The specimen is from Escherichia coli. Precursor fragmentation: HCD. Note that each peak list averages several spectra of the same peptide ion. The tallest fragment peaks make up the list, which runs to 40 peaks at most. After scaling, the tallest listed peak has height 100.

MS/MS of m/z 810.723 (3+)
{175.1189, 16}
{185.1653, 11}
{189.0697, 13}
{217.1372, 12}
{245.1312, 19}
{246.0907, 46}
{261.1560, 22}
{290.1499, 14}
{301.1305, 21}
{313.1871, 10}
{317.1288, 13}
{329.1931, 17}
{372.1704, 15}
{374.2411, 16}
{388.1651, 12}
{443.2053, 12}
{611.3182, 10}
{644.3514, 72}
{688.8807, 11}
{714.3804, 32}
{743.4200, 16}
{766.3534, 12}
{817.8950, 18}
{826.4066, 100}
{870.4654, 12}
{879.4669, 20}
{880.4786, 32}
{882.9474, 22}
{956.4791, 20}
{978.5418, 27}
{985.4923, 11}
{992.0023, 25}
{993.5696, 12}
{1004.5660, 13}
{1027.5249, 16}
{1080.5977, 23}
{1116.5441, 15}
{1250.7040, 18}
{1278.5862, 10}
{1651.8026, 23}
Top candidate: MGGMAAFIPSKDEEHNNQVLNK
Certainty: 0.90
Modifications: none | Calculated monoisotopic mass: 2429.1468 Da | Share of listed intensity explained: 43% | Bonds covered: 9 of 21 | Organism: Escherichia coli | Order taken from the database: M1-G2, P9-V19, N21-K22
Peak identities:
- 189.0697: b2
- 246.0907: b3
- 261.1560: y2
- 290.1499: AAF internal
- 313.1871: PSK internal
- 317.1288: GGMA internal
- 374.2411: y3
- 817.8950: y14-NH3++
- 826.4066: y14++
- 882.9474: y15++
- 956.4791: y16++
- 992.0023: y17++
- 1027.5249: y18++
- 1651.8026: y14